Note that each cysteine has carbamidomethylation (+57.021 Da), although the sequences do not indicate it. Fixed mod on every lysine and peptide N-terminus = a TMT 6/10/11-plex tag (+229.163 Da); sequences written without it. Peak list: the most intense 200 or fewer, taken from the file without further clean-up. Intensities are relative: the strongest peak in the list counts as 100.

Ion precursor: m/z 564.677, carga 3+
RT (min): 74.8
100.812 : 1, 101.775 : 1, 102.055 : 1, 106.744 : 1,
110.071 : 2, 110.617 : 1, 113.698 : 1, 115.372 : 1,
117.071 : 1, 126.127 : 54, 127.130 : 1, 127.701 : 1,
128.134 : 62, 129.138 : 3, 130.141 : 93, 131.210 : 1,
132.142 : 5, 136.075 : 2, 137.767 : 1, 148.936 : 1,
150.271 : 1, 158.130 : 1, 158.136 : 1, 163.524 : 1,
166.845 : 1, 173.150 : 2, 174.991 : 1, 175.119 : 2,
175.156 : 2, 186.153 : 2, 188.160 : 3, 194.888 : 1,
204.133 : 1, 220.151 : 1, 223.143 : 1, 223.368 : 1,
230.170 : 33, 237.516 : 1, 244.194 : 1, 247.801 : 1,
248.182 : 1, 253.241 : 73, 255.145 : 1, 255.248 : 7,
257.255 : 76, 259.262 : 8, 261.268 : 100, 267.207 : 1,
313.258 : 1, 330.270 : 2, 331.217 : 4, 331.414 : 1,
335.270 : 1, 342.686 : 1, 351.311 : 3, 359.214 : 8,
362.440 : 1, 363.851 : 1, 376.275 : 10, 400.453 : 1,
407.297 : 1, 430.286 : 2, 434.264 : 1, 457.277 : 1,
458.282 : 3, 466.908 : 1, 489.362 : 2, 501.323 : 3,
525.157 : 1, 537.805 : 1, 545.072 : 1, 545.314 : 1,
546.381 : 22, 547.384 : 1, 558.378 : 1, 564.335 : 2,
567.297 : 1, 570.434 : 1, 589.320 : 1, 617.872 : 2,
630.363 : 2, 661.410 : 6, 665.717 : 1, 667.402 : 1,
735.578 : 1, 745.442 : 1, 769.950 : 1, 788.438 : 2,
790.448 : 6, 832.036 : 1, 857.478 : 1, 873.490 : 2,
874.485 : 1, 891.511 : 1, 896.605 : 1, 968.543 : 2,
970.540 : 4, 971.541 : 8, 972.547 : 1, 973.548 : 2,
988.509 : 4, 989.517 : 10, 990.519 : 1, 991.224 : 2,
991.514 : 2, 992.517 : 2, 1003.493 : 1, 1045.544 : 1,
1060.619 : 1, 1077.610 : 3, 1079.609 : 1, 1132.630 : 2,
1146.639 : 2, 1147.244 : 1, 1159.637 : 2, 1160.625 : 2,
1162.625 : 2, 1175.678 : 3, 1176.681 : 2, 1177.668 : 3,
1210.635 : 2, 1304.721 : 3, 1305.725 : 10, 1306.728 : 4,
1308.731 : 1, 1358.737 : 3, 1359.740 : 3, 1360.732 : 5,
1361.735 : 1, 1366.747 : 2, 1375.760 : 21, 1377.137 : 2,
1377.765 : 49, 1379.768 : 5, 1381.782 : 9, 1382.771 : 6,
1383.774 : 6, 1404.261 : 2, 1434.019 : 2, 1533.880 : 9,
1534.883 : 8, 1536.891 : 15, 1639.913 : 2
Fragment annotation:
m/z 102.055: imm. E
m/z 126.127: reporter ion
m/z 127.130: reporter ion
m/z 128.134: reporter ion
m/z 129.138: reporter ion
m/z 130.141: reporter ion
m/z 230.170: intact tag
m/z 331.217: a1
m/z 359.214: b1
m/z 376.275: y1
m/z 430.286: a2
m/z 458.282: b2
m/z 489.362: y2
m/z 545.314: b3
m/z 546.381: y3
m/z 547.384: y3 isotope
m/z 617.872: y7++
m/z 661.410: y4
m/z 667.402: y8++
m/z 790.448: y5
m/z 1146.639: b6
Assignment: EVSKEDGLK
How sure: 0.90
Mods: only the fixed ones
Elemental formula: C66[13C]12H133N14[15N]3O23
Share of listed intensity explained: 35%
Bonds covered: 8 of 8
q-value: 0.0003
Protein match: small monomeric GTPase (MGAL_10B040041, A0A8B6C036)
Precursor neutral mass: 1691.009 Da
Order taken from the database: none

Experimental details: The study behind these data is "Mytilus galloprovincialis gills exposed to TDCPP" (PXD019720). The sample was prepared from Mytilus galloprovincialis. Sample conditions: run type: fraction series; material: gills; mixed conditions: control, solvent control (acetone) and TDCPP 10 µg/L at 7 and 28 days; extract: high pH reversed-phase peptide fraction; fraction: fraction 4. The proteins were cleaved with trypsin. The measurements were made on LTQ Orbitrap Elite.